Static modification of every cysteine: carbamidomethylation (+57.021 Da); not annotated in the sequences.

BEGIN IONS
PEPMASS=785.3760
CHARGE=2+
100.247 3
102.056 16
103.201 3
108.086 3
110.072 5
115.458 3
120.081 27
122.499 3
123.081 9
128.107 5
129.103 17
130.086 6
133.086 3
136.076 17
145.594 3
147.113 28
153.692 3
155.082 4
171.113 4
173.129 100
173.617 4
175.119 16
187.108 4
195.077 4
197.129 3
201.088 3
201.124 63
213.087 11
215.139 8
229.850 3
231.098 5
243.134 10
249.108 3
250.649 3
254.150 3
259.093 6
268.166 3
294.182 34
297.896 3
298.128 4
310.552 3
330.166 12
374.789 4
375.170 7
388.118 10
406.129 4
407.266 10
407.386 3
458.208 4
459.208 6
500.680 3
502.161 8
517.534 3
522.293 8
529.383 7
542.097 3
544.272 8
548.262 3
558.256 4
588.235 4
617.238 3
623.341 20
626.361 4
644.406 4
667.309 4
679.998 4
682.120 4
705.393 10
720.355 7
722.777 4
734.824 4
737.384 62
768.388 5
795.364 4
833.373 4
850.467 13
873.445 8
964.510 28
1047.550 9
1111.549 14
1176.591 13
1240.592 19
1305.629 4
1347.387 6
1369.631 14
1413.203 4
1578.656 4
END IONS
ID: SLEEM(+15.99)NINTDIFK
How sure: very high
PTMs: oxidation on M5; Formula: C67H108N16O25S; Precursor error: -1.1 ppm; Matched intensity: 69%; Bonds covered: 11 of 12; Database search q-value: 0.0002; Protein match: Isoform 4 of Inhibitor of nuclear factor kappa-B kinase-interacting protein (IKBIP, Q70UQ0-4); Taxon: Homo sapiens; Observed mass: 1568.737 Da
Identified fragments: {"imm E": 102.056, "imm F": 120.081, "y1-18": 129.103, "y1-17": 130.086, "y1": 147.113, "a2": 173.129, "b2": 201.124, "internal LE-28": 215.139, "internal EE-28": 231.098, "internal LE": 243.134, "internal EE": 259.093, "y2": 294.182, "b3": 330.166, "internal M(+15.99)NI": 375.170, "internal EEM(+15.99)-18": 388.118, "internal EEM(+15.99)": 406.129, "y3": 407.266, "b4": 459.208, "y4": 522.293, "b5-18": 588.235, "y5": 623.341, "y6-17": 720.355, "y6": 737.384, "b7": 833.373, "y7": 850.467, "y8": 964.510, "y9-64": 1047.550, "y9": 1111.549, "y10-64": 1176.591, "y10": 1240.592, "y11-64": 1305.629, "y11": 1369.631}

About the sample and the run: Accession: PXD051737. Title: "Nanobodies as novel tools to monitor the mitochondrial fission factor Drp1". The analysed material came from Homo sapiens. Sample details: strain: HEK293; material: cell lysate pull-down (bound fraction); extract: nanotrap immunoprecipitation. The protease here was trypsin. Tandem mass spectra were obtained on Q Exactive HF. Multiply charged fragments may be listed at their singly charged m/z, since the data were charge-deconvoluted.